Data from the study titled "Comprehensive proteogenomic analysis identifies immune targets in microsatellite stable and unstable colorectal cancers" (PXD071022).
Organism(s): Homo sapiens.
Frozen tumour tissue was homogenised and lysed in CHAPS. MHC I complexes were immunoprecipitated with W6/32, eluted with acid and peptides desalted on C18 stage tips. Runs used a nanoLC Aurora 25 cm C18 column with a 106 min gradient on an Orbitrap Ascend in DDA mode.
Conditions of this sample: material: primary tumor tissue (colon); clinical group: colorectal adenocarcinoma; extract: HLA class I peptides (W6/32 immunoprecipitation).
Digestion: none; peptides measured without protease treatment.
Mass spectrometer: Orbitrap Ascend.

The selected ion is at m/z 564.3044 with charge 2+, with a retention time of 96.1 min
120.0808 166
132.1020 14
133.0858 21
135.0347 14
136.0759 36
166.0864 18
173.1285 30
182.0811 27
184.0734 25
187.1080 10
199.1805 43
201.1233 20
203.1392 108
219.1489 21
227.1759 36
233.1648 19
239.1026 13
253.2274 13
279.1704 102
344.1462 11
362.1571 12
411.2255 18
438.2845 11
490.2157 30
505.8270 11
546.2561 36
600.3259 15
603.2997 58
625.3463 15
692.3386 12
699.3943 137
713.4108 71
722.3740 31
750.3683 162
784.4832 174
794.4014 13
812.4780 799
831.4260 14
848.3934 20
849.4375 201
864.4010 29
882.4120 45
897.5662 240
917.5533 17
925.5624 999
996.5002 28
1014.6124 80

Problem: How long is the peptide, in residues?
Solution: Peptide length = 9 residues.

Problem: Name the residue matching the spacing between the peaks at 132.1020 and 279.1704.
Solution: The two peaks differ by 147.0684; this matches phenylalanine (F), residue mass 147.0684.

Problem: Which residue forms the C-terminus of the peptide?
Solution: That is leucine or isoleucine (L/I).

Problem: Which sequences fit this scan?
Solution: SHHQIFVFI
Assignment confidence: 99%

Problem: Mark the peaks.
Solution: 120.0808: F immonium; 132.1020: y1; 279.1704: y2; 344.1462: b3-H2O; 362.1571: b3; 490.2157: b4; 603.2997: b5; 722.3740: a6; 750.3683: b6; 831.4260: b7-H2O; 849.4375: b7; 996.5002: b8

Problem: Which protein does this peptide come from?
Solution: Membralin (TMEM259, Q4ZIN3), residues 325 to 333.

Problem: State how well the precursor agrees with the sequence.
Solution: The mass error is +1.7 ppm, as the calculated m/z is 564.3035.

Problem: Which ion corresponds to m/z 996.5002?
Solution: Ion: b8. m/z: 996.5002. Corresponds to the first 8 residues (SHHQIFVF), charge 1+.